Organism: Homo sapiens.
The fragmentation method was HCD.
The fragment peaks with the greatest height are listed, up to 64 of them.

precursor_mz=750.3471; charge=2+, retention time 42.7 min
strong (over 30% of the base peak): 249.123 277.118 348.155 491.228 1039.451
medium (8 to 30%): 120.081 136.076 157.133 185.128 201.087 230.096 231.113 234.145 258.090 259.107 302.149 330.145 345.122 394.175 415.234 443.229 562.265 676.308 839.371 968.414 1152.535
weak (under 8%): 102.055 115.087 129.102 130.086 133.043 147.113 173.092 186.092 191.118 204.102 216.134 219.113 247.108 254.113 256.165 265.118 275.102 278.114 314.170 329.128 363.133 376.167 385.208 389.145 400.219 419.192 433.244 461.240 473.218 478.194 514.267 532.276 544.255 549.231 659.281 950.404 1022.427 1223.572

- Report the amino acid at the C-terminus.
  Lysine [K].

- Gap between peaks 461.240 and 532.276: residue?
  Here the gap is 71.036, a match for alanine (A) with its residue mass of 71.037.

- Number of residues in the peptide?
  13 amino acid residues.

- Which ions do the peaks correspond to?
  147.113 y1 +K | 234.145 y2 +S | 394.175 y3 +C[+57.0215] | 491.228 y4 +P | 562.265 y5 +A | 676.308 y6 +N | 839.371 y7 +Y | 968.414 y8 +E | 1039.451 y9 +A | 1152.535 y10 +I | 1223.572 y11 +A | 277.118 b2 +EF | 348.155 b3 +A | 461.240 b4 +I | 532.276 b5 +A | 129.102 y1-H2O | 130.086 y1-NH3 | 216.134 y2-H2O | 376.167 y3-H2O | 473.218 y4-H2O | 544.255 y5-H2O | 659.281 y6-NH3 | 950.404 y8-H2O | 1022.427 y9-NH3 | 259.107 b2-H2O | 330.145 b3-H2O | 443.229 b4-H2O | 514.267 b5-H2O | 102.055 a1 | 249.123 a2 | 433.244 a4 | 157.133 int. AI-CO | 173.092 int. AE-CO | 185.128 int. AI | 191.118 int. FA-CO | 201.087 int. AE | 219.113 int. FA | 230.096 int. PC[+57.0215]-CO | 256.165 int. AIA | 258.090 int. PC[+57.0215] | 278.114 int. YN | 314.170 int. IAE | 329.128 int. APC[+57.0215] | 345.122 int. PC[+57.0215]S | 385.208 int. AIAE | 478.194 int. AEYN | 120.081 immonium F | 133.043 immonium C(cam) | 136.076 immonium Y

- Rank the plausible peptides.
  #1 EFAIAEYNAPC[+57.0215]SK, 99%

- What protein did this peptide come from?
  Alpha-2-macroglobulin (A2M, P01023), residues 1457 to 1469.